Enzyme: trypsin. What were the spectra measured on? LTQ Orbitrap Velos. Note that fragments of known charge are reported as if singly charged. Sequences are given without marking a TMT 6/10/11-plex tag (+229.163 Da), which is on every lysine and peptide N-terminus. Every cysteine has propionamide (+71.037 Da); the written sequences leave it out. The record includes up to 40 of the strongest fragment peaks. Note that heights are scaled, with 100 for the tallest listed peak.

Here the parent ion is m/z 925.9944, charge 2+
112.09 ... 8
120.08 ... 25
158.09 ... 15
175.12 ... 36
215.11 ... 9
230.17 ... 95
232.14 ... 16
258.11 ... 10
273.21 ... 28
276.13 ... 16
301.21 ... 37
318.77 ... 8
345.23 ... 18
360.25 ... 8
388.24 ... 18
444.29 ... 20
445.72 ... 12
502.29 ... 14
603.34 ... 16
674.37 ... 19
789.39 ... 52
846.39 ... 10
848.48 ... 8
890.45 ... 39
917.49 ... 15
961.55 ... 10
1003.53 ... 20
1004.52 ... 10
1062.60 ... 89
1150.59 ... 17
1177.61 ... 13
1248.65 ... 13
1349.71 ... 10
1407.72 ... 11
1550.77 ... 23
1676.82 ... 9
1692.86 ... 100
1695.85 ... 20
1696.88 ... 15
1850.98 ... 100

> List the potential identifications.
ASNTADTLFQEVLGR
Probability: 99%

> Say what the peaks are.
112.09 -> immonium R-NH3, 120.08 -> immonium F, 158.09 -> y1-NH3, 175.12 -> y1, 215.11 -> y2-NH3, 230.17 -> tag ion, 232.14 -> y2, 258.11 -> int QE, 273.21 -> a1, 276.13 -> int FQ, 301.21 -> b1, 345.23 -> y3, 360.25 -> a2, 388.24 -> b2, 444.29 -> y4, 502.29 -> b3, 603.34 -> b4, 674.37 -> b5, 789.39 -> b6, 890.45 -> b7, 917.49 -> parent-NH3²⁺, 961.55 -> y8, 1003.53 -> b8, 1062.60 -> y9, 1150.59 -> b9, 1177.61 -> y10, 1248.65 -> y11, 1349.71 -> y12, 1407.72 -> b11, 1550.77 -> y14, 1850.98 -> parent